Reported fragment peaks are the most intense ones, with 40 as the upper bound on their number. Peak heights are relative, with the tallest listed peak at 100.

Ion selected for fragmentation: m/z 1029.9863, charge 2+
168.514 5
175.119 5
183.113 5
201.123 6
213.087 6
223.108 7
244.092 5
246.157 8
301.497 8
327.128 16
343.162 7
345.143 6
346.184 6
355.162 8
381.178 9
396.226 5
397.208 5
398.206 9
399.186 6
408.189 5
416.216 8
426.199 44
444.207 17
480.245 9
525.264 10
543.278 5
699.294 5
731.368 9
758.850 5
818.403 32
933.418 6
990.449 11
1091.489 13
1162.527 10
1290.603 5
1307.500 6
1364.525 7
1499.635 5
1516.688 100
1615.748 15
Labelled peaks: 175.119: y1 +R; 246.157: y2 +A; 731.368: y7; 818.403: y8 +S; 933.418: y9 +D; 990.449: y10 +G; 1091.489: y11 +T; 1162.527: y12 +A; 1290.603: y13 +Q; 1516.688: y15 +PE; 758.850: y15^2; 1615.748: y16 +V; 244.092: b3 +GGE; 345.143: b4 +T; 444.207: b5 +V; 543.278: b6 +V; 1499.635: y15-NH3; 327.128: b4-H2O; 426.199: b5-H2O; 525.264: b6-H2O; 416.216: a5; 183.113: int TV-H2O; 201.123: int TV; 343.162: int SPSA; 355.162: int PEQ
Candidate peptides:
1. GGETVVPEQATGDSPSATEAR 99%
PTMs: none
Precursor error: +3.8 ppm
Bonds covered: 13 of 20
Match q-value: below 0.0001
Observed mass: 2057.958 Da
Order not fixed by the main ion series: G1-E3, P7-E8, P15-E19

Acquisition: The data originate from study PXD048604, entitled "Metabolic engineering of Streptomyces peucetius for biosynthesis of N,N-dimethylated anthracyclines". In terms of species, the sample is from Streptomyces peucetius subsp. caesius. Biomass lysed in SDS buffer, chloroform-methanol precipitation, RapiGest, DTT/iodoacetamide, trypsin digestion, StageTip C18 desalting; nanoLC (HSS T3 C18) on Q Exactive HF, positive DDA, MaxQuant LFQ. The protein sample was treated with trypsin for digestion. Spectra were recorded on Q Exactive HF using HCD fragmentation.